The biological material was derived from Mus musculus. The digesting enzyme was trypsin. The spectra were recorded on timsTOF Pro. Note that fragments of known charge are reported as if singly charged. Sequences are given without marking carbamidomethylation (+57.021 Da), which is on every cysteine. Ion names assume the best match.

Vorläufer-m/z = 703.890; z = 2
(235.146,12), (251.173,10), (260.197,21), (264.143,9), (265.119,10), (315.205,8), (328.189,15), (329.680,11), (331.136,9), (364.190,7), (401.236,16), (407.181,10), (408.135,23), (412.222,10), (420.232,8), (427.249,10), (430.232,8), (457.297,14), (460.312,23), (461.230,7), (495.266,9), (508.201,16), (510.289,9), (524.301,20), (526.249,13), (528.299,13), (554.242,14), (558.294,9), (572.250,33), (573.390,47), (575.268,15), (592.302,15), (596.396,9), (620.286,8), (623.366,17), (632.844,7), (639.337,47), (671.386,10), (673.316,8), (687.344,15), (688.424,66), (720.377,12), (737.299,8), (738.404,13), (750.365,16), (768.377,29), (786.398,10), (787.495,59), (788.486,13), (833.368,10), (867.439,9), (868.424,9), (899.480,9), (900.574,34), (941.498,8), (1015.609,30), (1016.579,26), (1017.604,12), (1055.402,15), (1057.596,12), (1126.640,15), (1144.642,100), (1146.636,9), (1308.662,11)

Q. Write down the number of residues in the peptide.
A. A total of 12 residues.

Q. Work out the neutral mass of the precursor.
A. Using (m/z − 1.00728) × 2, the mass is 1405.765 Da.

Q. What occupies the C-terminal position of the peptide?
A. Lysine, i.e. K.

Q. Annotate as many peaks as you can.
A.
mz,ion
260.20,y2 +LK
460.31,y4 +TV
573.39,y5 +L
688.42,y6 +D
787.50,y7 +V
900.57,y8 +L
1015.61,y9 +D
1144.64,y10 +E
620.29,b5
671.39,y6-NH3
1126.64,y10-H2O
235.15,a2
364.19,a3
328.19,internal DLV

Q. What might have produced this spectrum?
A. VYEDLVDLTVLK [confident]

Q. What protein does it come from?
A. Dynein axonemal heavy chain 2 (Dnah2, P0C6F1), residues 2731 to 2742.

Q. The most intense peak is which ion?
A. mz=1144.642; ion=y10; description=the last 10 residues (EDLVDLTVLK), charge 1+

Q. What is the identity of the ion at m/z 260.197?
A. The peak at m/z 260.197 is assigned to y2, which represents the last 2 residues (LK), charge 1+.

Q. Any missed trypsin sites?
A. No missed sites.